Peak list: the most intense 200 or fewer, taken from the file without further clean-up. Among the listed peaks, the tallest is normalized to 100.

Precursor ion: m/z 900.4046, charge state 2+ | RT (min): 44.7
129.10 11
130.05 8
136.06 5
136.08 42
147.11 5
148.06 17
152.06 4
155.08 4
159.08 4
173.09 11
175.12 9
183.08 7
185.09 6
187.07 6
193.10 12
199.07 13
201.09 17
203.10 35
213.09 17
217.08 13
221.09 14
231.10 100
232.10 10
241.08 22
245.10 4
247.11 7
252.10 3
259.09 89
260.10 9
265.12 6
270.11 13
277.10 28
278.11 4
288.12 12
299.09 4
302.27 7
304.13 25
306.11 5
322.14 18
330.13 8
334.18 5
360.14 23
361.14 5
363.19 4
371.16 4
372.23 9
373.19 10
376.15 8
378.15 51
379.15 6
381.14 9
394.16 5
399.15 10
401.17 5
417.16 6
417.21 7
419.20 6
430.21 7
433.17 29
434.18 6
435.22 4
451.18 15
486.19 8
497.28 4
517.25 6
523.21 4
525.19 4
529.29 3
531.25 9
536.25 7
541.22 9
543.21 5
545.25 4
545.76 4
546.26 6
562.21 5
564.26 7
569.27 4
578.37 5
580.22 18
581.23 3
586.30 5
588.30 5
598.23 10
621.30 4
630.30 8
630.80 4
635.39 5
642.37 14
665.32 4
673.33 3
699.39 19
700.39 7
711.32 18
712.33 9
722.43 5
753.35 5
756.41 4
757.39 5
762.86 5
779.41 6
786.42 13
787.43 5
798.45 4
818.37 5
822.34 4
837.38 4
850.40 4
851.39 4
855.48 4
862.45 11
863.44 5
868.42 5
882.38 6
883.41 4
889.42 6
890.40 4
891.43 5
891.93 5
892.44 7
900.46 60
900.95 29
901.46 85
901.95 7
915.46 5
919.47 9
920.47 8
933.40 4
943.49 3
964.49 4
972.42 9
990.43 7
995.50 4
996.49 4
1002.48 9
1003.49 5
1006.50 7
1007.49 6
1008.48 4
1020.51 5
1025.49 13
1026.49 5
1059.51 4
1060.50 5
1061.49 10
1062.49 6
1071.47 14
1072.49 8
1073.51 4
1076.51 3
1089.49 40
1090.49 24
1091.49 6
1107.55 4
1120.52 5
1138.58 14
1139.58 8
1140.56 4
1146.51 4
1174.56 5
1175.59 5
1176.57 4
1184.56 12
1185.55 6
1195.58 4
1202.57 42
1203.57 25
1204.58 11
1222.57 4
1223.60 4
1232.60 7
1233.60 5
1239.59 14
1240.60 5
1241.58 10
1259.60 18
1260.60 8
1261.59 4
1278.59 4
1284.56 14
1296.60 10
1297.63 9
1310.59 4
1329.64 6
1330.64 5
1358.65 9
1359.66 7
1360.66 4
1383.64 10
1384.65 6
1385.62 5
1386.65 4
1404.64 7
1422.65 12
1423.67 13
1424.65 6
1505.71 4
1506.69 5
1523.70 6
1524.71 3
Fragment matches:
148.06	y1 +E
277.10	y2 +E
378.15	y3 +T
541.22	y4 +Y
598.23	y5 +G
711.32	y6 +I
995.50	y9 +KGV
1239.59	y11 +PM[Oxidation]
1296.60	y12 +G
1383.64	y13 +S
201.09	b2 +EA
288.12	b3 +S
417.16	b4 +E
933.40	b9
990.43	b10 +G
1089.49	b11 +V
545.25	b11^2+
1202.57	b12 +I
1259.60	b13 +G
630.30	b13^2+
1422.65	b14 +Y
1523.70	b15 +T
130.05	y1-H2O
259.09	y2-H2O
360.14	y3-H2O
523.21	y4-H2O
580.22	y5-H2O
1175.59	y11-CH4SO
1222.57	y11-NH3
1278.59	y12-H2O
183.08	b2-H2O
270.11	b3-H2O
399.15	b4-H2O
486.19	b5-H2O
543.21	b6-H2O
972.42	b10-H2O
1025.49	b11-CH4SO
1071.47	b11-H2O
536.25	b11-H2O^2+
1138.58	b12-CH4SO
1184.56	b12-H2O
1241.58	b13-H2O
621.30	b13-H2O^2+
1404.64	b14-H2O
1505.71	b15-H2O
1506.69	b15-NH3
753.35	b15-H2O^2+
818.37	b16-NH3^2+
173.09	a2
1061.49	a11
155.08	int(GP)
159.08	int(AS)
193.10	int(GY-CO)
199.07	int(SE-H2O)
203.10	int(TE-CO)
213.09	int(TE-H2O)
217.08	int(SE)
221.09	int(GY)
231.10	int(TE)
245.10	int(PM[Oxidation])
247.11	int(YT-H2O)
265.12	int(YT)
304.13	int(GYT-H2O)
322.14	int(GYT)
334.18	int(IGY)
371.16	int(ESGP)
373.19	int(PM[Oxidation]K)
394.16	int(YTE)
430.21	int(GPM[Oxidation]K)
435.22	int(IGYT)
451.18	int(GYTE)
136.08	Y immonium
232.10	int(TE) isotope
260.10	y2-H2O isotope
278.11	y2 isotope
361.14	y3-H2O isotope
379.15	y3 isotope
581.23	y5-H2O isotope
630.80	b13^2+ isotope
1026.49	b11-CH4SO isotope
1062.49	a11 isotope
1090.49	b11 isotope
1139.58	b12-CH4SO isotope
1185.55	b12-H2O isotope
1203.57	b12 isotope
1204.58	b12 2nd isotope
1240.60	y11 isotope
1260.60	b13 isotope
1384.65	y13 isotope
1524.71	b15 isotope
ID: EASESGPM[Oxidation]KGVIGYTEE
Estimated probability: 0.95
Alternatives: nothing close
Molecular formula: C75H118N18O31S | Theoretical neutral mass: 1798.7931 Da | Mass error: +0.9 ppm | Intensity explained: 59% | Cleavages seen: 14 of 16 | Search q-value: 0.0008 | Organism: Ectocarpus siliculosus | Neutral mass: 1798.795 Da

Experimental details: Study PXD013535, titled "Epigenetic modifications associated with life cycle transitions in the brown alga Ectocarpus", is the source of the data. The sample analysed here came from Ectocarpus siliculosus. The sample: strain: Ec32; material: histones from isolated nuclei; extract: acid-extracted histones, SDS-PAGE gel band, protease digest. The digesting enzyme was trypsin. The instrument in this experiment was Q Exactive HF-X; ions were fragmented by HCD.